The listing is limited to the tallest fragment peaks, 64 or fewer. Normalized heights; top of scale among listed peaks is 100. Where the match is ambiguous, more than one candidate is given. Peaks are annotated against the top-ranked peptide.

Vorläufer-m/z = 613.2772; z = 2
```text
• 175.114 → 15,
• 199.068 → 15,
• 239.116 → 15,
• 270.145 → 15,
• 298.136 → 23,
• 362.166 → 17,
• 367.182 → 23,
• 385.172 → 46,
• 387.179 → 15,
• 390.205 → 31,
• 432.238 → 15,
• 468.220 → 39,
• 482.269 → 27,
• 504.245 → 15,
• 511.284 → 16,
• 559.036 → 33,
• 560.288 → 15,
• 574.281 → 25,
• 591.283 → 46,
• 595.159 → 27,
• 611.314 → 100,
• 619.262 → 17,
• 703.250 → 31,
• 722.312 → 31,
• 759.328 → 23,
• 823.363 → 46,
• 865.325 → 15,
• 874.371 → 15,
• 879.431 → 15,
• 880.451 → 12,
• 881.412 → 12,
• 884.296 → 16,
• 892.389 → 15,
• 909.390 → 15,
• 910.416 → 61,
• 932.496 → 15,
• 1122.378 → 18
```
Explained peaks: 199.068 b2-H2O; 298.136 b3-H2O; 385.172 b4-H2O; 390.205 y3; 504.245 y4; 591.283 y5; 722.312 b7; 823.363 y7; 892.389 y8-H2O; 910.416 y8
Top candidate: ESVSTMSNSQR
Assignment confidence: 99%
Mods: none
Molecular formula: C46H80N16O21S
Calculated mass: 1224.5405 Da
Precursor mass error: -0.5 ppm
Share of listed intensity explained: 35%
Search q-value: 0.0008
Residues whose order the peaks leave open: E1-V3, T5-M6, S9-R11

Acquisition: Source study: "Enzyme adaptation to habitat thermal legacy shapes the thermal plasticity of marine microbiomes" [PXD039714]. The sample: organism: marine sediment microbial community; material: marine sediment proteome. Proteins were cut into peptides with trypsin. The experiment used TripleTOF 5600 as its mass spectrometer.